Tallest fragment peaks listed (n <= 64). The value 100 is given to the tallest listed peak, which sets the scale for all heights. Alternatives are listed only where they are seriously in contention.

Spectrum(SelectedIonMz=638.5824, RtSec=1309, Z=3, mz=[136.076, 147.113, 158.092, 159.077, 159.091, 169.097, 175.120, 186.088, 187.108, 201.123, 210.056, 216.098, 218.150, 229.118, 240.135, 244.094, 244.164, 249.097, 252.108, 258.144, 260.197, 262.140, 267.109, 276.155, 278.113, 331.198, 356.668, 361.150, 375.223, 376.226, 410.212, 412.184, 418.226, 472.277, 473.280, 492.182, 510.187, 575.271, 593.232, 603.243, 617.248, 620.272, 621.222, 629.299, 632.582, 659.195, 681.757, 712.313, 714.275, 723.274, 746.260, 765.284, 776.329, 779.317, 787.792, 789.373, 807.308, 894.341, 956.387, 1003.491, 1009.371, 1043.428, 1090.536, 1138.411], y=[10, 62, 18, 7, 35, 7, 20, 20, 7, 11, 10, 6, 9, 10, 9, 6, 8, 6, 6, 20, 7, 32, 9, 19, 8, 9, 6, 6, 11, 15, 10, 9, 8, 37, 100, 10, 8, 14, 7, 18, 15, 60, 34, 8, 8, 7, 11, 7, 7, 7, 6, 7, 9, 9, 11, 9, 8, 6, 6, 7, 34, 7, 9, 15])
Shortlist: not identified

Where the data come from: Species listed for the study: Caenorhabditis elegans and Homo sapiens. Proteins were digested with trypsin. MS/MS on Q Exactive HF, fragmentation by HCD.